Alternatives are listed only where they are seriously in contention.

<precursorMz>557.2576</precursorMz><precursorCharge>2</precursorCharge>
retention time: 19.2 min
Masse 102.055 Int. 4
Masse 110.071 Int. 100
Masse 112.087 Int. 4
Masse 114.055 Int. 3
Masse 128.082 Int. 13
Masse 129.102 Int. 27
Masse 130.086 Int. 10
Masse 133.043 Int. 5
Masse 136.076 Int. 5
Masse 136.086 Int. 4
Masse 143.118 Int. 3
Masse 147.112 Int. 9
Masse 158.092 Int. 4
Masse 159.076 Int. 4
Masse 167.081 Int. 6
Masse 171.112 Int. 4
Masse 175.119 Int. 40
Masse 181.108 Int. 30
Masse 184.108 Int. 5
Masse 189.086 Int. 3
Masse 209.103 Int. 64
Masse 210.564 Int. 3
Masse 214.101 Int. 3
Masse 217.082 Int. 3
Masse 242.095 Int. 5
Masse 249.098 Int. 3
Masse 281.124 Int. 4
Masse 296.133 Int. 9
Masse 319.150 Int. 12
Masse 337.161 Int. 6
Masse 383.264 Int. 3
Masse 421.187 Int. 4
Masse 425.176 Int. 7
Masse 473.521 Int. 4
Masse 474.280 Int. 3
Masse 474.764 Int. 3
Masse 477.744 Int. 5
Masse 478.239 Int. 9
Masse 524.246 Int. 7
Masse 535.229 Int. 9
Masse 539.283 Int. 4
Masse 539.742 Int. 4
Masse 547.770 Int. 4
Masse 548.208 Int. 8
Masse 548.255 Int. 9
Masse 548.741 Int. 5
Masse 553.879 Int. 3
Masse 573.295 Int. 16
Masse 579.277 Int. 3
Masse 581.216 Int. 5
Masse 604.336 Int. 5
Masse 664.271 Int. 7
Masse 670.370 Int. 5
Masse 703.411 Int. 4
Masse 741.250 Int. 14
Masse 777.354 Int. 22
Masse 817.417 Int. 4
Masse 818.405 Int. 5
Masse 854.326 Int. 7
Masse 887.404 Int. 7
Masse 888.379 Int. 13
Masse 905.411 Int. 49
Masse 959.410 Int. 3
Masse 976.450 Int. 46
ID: HAQLENMDR
Match confidence: 0.99
Could also be: nothing close
Elemental formula: C44H72N16O16S
Calculated mass: 1112.5033 Da
Share of listed intensity explained: 62%
Order not shown by the fragments: M7-D8
Fragment annotation:
* 102.055 = imm E
* 110.071 = imm H
* 112.087 = imm R-NH3
* 158.092 = y1-NH3
* 175.119 = y1
* 181.108 = a2
* 209.103 = b2
* 319.150 = b3-H2O
* 337.161 = b3
* 421.187 = y3
* 535.229 = y4
* 548.255 = precursor-H2O^2
* 548.741 = precursor-NH3^2
* 664.271 = y5
* 777.354 = y6
* 887.404 = y7-H2O
* 888.379 = y7-NH3
* 905.411 = y7
* 976.450 = y8

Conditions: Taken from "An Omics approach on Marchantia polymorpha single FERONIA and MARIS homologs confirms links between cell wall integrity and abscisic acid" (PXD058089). Taxonomy: Marchantia polymorpha. Conditions of this sample: run type: fraction series; material: thallus with rhizoids; pooled conditions: Tak-1, Tak-2, Mpfer-1, Mpmri-1; extract: strong cation exchange fractionation; fraction: SCX fraction 8. Proteins were subjected to digestion with trypsin. Spectra were recorded on Q Exactive Plus using HCD fragmentation.